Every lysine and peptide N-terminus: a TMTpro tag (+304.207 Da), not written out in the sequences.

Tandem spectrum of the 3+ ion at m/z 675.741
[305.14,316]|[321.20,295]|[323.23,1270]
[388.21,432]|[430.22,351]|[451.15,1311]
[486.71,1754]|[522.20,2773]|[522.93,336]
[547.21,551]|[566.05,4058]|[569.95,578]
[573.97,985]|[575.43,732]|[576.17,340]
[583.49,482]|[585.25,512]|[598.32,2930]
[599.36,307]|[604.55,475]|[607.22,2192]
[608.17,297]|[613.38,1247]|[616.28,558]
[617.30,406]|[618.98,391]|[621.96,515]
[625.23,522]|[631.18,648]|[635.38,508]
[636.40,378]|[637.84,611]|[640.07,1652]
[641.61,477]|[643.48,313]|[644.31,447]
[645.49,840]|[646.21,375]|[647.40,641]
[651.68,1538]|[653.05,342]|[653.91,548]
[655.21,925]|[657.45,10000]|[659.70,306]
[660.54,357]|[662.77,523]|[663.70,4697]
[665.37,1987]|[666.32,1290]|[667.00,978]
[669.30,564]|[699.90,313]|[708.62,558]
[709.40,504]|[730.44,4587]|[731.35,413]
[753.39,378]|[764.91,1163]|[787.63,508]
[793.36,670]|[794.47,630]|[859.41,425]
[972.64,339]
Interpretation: ATAVLVIASTEVDK, almost certain, 99%
Mods: only the fixed ones | Formula: C78[13C]14H159N17[15N]4O28 | Protein match: Eukaryotic translation initiation factor 2A (Eif2a, Q8BJW6) | Residues: 232-245 | Precursor neutral mass: 2024.201 Da | Stretches of unproven order: A1-I7, T10-E11
Interpreted peaks:
y1	451.15
b7++	486.71
b8++	522.20
b9++	566.05
y3	665.37
b12++	730.44
b7	972.64

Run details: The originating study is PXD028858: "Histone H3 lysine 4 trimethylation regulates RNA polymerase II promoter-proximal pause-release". The sample was sourced from Mus musculus. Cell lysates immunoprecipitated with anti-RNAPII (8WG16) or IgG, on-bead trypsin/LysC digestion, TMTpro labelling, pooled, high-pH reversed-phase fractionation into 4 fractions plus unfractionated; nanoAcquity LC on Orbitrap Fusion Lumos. Proteins were cut into peptides with trypsin. Precursors were fragmented using CID; instrument: Orbitrap Fusion Lumos. Fragment tolerance: 0.5 m/z.